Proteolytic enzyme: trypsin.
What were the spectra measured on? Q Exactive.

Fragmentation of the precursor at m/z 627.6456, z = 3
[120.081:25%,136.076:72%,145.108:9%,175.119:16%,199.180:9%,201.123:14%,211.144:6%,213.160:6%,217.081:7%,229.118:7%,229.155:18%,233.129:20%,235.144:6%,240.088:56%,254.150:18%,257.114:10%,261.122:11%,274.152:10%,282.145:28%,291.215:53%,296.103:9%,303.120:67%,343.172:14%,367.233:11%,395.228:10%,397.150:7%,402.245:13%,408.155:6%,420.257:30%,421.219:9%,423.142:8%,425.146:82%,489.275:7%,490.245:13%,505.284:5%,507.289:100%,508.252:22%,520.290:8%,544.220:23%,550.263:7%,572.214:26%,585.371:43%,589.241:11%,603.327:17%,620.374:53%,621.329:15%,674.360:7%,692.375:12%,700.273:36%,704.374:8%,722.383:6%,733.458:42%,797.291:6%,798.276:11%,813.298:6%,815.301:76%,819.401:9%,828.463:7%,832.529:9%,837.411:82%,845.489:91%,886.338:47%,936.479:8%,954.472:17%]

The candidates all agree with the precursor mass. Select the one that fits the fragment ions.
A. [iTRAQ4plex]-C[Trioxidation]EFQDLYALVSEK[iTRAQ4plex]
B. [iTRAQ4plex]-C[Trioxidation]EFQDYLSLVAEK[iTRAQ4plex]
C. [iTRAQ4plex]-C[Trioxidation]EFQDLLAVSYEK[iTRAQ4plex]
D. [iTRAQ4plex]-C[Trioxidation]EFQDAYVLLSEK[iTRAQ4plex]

Selected: D, [iTRAQ4plex]-C[Trioxidation]EFQDAYVLLSEK[iTRAQ4plex].

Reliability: probable, 90%
Marked peaks:
y1	291.215
y2	420.257
y3	507.289
y3^2+	254.150
y4	620.374
y5	733.458
y5^2+	367.233
y6	832.529
b1	296.103
b2	425.146
b3	572.214
b4	700.273
b5	815.301
b6	886.338
y2-H2O	402.245
y3-H2O	489.275
b5-H2O	797.291
b5-NH3	798.276
a2	397.150
a3	544.220
internal LS	201.123
internal VL	213.160
internal SE	217.081
immonium F	120.081
immonium Y	136.076
whole tag	145.108